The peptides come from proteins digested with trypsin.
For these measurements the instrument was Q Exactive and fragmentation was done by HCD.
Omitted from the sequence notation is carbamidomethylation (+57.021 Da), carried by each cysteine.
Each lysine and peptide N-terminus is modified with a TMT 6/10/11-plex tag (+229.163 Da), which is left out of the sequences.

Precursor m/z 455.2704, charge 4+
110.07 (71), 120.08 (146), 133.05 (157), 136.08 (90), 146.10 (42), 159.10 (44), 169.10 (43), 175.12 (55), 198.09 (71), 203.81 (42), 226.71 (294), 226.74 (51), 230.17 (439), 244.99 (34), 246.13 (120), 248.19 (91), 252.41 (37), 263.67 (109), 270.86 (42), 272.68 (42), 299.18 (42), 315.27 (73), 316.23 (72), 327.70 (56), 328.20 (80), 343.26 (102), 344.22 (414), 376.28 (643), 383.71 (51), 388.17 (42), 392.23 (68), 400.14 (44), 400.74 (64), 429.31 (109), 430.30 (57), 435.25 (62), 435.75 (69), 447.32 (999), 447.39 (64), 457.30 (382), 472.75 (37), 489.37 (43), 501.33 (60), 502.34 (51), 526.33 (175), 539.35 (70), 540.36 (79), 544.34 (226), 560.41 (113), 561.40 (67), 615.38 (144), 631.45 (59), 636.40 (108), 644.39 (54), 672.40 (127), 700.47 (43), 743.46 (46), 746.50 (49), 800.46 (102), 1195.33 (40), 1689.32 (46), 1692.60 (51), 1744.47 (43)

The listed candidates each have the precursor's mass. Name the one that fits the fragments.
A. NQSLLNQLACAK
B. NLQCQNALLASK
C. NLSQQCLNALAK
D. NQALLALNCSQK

Best fit: C
The number of matched b and y ions is 4 for A, 3 for B, 10 for C and 2 for D.

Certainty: very high
Assigned peaks: {"133.05": "C(cam) immonium", "230.17": "tag ion", "299.18": "internal LNA", "316.23": "y(4)++", "344.22": "b(1)", "376.28": "y(1)", "388.17": "internal CLN", "429.31": "a(2)", "447.32": "y(2)", "457.30": "b(2)", "526.33": "b(3)-H2O", "544.34": "b(3)", "560.41": "y(3)", "631.45": "y(4)", "672.40": "b(4)", "800.46": "b(5)"}